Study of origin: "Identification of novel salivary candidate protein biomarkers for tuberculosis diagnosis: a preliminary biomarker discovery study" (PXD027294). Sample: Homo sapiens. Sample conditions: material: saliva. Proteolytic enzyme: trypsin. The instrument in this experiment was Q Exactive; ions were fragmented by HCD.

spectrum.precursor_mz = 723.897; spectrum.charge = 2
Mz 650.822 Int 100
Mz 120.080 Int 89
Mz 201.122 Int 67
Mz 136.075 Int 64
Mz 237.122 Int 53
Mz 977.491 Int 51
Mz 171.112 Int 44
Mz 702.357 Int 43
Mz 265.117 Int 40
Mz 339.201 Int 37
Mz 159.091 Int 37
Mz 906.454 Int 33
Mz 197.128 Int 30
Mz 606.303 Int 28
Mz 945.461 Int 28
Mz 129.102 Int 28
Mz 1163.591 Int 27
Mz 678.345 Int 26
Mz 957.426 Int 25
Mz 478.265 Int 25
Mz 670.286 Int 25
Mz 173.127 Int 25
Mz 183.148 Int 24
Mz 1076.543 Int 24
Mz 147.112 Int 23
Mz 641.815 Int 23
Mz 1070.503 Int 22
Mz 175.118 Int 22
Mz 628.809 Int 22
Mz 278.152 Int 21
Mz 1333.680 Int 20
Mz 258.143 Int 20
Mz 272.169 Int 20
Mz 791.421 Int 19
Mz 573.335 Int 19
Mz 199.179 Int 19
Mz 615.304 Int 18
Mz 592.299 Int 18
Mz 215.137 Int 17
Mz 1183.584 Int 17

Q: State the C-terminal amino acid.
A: Lysine [K].

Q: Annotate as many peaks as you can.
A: y1-H2O at 129.102, y1 at 147.112, b2 at 171.112, GLS internal at 258.143, y2 at 278.152, y4 at 478.265, y6 at 678.345, y7 at 791.421, y8 at 906.454, y9 at 977.491, y11 at 1163.591

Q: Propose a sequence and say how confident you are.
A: IGLSVADLAESIMK [near certain, 99%]

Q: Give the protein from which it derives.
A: L-lactate dehydrogenase A chain (LDHA, P00338), residues 252 to 265.

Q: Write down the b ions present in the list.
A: b2.

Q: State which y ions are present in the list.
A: y1, y2, y4, y6, y7, y8, y9 and y11.

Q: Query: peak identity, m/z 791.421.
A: The signal at m/z 791.421 is annotated y7: the last 7 residues (LAESIMK), charge 1+.